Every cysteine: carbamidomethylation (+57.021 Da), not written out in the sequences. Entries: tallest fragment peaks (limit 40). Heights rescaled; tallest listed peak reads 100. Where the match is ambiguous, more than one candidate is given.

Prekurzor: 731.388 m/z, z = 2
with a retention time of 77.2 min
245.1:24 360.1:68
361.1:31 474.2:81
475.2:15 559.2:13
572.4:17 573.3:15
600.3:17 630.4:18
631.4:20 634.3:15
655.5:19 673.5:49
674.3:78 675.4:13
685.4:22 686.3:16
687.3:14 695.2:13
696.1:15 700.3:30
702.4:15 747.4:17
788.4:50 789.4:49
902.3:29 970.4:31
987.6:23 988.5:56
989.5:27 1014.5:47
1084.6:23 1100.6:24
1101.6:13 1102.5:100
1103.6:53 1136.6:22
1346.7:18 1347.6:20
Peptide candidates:
1. VILSFLDSINPM(ox)P, probability 99%
Elemental formula: C67H108N14O20S
Cleavages seen: 7 of 12
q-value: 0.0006
Protein's organism: Trypanosoma cruzi
Precursor neutral mass: 1460.761 Da
Order not fixed by the main ion series: V1-L3, S4-F5, S8-I9, P11-M12
Ion assignments:
m/z 245.1: y2-H2O
m/z 360.1: y3
m/z 474.2: y4
m/z 475.2: y4 13C
m/z 655.5: b6-H2O
m/z 673.5: b6
m/z 674.3: y6
m/z 675.4: y6 13C
m/z 788.4: b7
m/z 789.4: y7
m/z 902.3: y8
m/z 988.5: b9
m/z 989.5: b9 13C
m/z 1084.6: b10-H2O
m/z 1102.5: b10
m/z 1103.6: b10 13C
m/z 1136.6: y10
m/z 1346.7: b12

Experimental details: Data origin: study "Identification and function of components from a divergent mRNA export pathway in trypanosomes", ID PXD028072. The biological source of the sample is Trypanosoma cruzi Dm28c. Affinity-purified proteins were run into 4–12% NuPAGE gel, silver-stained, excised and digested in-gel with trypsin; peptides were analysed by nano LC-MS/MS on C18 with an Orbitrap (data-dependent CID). Recorded for this sample: strain: Dm28c; genotype: wild type. The protease here was trypsin. Measurements were performed with LTQ Orbitrap XL ETD as the instrument. The fragment scans are low resolution (about ±0.5 m/z).